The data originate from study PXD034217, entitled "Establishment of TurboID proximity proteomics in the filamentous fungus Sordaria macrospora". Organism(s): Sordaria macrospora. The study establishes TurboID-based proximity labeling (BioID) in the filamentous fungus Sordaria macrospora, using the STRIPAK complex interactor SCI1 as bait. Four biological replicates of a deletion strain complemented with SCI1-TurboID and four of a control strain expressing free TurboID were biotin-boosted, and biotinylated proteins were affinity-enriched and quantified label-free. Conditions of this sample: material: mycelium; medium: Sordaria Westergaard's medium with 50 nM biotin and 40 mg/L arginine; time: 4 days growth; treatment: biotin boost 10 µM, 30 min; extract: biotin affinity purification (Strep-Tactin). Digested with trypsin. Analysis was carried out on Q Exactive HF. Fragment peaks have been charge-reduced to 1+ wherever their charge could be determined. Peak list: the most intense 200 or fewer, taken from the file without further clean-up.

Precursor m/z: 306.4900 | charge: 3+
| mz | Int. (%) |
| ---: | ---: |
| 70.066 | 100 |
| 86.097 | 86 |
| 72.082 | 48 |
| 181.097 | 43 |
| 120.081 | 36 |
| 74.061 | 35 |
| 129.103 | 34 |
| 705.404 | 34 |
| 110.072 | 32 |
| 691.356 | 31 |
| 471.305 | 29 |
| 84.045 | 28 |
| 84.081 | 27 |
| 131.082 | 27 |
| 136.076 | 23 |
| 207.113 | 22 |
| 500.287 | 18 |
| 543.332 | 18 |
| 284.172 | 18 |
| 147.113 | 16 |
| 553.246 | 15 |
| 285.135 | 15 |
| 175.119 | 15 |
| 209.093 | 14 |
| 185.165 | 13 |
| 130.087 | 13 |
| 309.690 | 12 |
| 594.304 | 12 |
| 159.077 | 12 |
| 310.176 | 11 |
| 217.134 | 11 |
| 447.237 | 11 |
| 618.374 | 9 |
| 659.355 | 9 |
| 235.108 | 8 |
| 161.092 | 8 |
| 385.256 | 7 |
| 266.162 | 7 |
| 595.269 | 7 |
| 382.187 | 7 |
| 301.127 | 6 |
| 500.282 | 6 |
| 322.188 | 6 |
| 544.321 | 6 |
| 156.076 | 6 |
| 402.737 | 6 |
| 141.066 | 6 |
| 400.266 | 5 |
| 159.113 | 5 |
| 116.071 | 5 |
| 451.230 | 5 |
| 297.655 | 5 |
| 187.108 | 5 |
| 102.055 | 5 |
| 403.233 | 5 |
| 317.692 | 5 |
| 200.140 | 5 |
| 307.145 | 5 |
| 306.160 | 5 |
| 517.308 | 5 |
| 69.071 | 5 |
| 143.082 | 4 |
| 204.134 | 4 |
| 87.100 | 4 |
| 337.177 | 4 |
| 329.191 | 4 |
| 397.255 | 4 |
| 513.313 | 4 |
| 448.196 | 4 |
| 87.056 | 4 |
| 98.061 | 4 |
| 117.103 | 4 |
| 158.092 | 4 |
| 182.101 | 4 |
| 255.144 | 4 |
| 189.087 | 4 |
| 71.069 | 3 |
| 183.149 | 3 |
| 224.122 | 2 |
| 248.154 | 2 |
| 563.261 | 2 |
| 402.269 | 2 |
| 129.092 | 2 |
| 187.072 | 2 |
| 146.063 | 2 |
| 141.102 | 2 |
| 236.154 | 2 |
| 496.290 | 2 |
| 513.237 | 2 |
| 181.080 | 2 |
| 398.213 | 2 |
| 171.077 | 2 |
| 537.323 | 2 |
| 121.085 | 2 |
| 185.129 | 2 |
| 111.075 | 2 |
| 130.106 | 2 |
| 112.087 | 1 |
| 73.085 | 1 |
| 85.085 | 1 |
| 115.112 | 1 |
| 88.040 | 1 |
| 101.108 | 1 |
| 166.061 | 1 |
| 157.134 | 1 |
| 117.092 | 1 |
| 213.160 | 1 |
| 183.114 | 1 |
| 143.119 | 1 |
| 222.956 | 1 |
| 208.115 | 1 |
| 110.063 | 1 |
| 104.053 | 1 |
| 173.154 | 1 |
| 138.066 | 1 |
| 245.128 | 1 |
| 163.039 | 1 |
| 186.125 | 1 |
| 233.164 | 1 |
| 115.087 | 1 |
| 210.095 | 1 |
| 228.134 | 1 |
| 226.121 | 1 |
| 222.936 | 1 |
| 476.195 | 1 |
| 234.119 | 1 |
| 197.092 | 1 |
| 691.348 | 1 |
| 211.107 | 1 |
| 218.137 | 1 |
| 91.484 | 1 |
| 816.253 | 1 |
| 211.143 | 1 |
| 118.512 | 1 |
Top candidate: EPPFHYK
Probability correct: 95%
Formula: C45H60N10O11; Mass error: +4.2 ppm; Share of listed intensity explained: 39%; Bond coverage: 5 of 6; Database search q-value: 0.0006; Protein: Cupin 2 conserved barrel domain-containing protein (SMU2921, C1KU41); Species: Sordaria macrospora; Observed mass: 916.448 Da; Stretches of unproven order: E1-P2
Interpreted peaks: imm. P at 70.066, imm. P 13C at 71.069, y1^2+ at 74.061, imm. E-H2O at 84.045, imm. K-NH3 at 84.081, imm. K-NH3 13C at 85.085, imm. K at 101.108, a1 at 102.055, imm. H at 110.072, imm. H 13C at 111.075, imm. F at 120.081, imm. F 13C at 121.085, y1-H2O at 129.103, y1-NH3 at 130.087, y1-H2O 13C at 130.106, imm. Y at 136.076, y1 at 147.113, b2-H2O at 209.093, b2-H2O 13C at 210.095, y3^2+ at 224.122, y4^2+ at 297.655, y2 at 310.176, internal-PFH at 382.187, y3 at 447.237, internal-FHY at 448.196, y4 at 594.304, y5 at 691.356